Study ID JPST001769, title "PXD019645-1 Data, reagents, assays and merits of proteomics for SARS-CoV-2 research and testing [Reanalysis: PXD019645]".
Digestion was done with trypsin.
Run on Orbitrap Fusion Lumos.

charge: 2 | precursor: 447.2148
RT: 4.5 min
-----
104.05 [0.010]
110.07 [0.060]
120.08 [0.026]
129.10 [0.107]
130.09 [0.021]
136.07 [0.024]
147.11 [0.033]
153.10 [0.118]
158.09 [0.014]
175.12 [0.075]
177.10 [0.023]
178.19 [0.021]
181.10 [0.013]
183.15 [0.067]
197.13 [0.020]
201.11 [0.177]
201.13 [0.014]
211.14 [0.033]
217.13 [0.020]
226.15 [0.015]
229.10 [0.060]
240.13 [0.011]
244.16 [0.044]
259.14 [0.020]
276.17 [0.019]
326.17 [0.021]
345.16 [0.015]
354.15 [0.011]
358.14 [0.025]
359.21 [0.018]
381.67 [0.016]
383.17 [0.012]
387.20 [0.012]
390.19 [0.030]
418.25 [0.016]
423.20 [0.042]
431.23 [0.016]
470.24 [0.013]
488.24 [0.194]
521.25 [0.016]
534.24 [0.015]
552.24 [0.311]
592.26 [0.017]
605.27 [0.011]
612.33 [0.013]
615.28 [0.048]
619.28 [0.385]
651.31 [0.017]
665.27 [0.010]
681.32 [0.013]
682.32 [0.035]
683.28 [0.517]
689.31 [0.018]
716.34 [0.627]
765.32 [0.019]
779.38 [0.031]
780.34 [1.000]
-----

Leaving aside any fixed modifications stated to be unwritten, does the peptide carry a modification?
Modified: yes (oxidation on M5).

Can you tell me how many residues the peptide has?
Residues: 7.

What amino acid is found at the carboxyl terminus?
Arginine, R.

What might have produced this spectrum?
1. IPMEM(+15.99)TR (very strong, 99%)

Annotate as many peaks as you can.
104.05 (imm. M); 158.09 (y1-NH3); 175.12 (y1); 183.15 (a2); 201.11 (internal PM-CO); 211.14 (b2); 229.10 (internal PM); 259.14 (y2-NH3); 276.17 (y2); 358.14 (internal PME); 381.67 (y6-H2O^2+); 423.20 (y3); 488.24 (y4-CH4SO); 534.24 (y4-H2O); 552.24 (y4); 619.28 (y5-CH4SO); 665.27 (y5-H2O); 683.28 (y5); 716.34 (y6-CH4SO); 780.34 (y6)

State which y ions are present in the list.
y1, y2, y3, y4, y5 and y6.

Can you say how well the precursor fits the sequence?
The theoretical m/z is 447.2146, which gives an error of +0.4 ppm.

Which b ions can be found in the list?
b2.

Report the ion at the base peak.
m/z 780.34 = y6; the last 6 residues (PMEMTR), charge 1+.